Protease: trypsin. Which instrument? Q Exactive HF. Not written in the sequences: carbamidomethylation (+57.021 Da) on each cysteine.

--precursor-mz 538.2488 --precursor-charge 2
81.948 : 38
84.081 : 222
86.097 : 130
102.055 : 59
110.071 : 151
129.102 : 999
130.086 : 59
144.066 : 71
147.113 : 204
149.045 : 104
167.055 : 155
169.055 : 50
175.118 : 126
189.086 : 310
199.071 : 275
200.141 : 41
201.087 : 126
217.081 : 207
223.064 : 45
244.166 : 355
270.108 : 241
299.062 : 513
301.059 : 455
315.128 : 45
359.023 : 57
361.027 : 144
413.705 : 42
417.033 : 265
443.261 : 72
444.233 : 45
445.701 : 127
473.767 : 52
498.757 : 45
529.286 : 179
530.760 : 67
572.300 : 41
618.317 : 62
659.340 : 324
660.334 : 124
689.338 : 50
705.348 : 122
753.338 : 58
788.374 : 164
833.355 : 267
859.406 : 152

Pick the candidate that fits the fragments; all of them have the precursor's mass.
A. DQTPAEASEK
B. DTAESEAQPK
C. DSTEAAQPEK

Chosen: B (DTAESEAQPK).

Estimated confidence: firm
Assigned peaks: y1-H2O = 129.10, y2 = 244.17, y6 = 659.34, a2 = 189.09, b2-H2O = 199.07, b3-H2O = 270.11, immonium K-NH3 = 84.08, b2 = 217.08, y1 = 147.11, y7 = 788.37, y8 = 859.41, y4 = 443.26, immonium E = 102.06, y1-NH3 = 130.09, y5 = 572.30